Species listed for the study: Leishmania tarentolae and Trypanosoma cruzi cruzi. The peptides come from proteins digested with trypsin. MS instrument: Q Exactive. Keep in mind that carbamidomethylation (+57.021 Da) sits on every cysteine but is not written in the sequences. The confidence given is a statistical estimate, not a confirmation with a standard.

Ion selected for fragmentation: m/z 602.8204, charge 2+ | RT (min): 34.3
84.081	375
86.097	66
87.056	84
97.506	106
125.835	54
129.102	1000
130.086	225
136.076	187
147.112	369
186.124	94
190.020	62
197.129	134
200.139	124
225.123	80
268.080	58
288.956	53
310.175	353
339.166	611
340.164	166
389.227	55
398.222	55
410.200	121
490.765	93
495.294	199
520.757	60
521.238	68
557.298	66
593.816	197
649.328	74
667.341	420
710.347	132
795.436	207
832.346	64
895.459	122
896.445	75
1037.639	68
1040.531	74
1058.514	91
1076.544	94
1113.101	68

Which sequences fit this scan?
[Gln->pyro-Glu]-QLNAKGDGKYK
Assignment confidence: high

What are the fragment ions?
129.102 y1-H2O+, 339.166 b3+, 667.341 y6+, 84.081 immonium K-NH3, 147.112 y1+, 310.175 y2+, 130.086 y1-NH3+, 795.436 y7+, 495.294 y4+, 593.816 p-H2O++, 136.076 immonium Y, 197.129 a2+, 710.347 b7+, 200.139 int(AK), 895.459 b9+, 410.200 b4+, 186.124 int(KG), 490.765 y9++, 1058.514 b10+, 87.056 immonium N, 225.123 b2+, 1040.531 b10-H2O+, 649.328 y6-H2O+, 86.097 immonium L/I, 520.757 b10-H2O++, 398.222 y7++

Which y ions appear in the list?
y1, y2, y4, y6, y7 and y9.

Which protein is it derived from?
dihydrolipoyllysine-residue acetyltransferase (ECC02_005820, A0A7J6Y4U5, Trypanosoma cruzi), residues 281 to 291 (other genes whose proteins hold it: 3).

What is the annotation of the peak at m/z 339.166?
m/z 339.166 = b3+; the first 3 residues (QLN), charge 1+.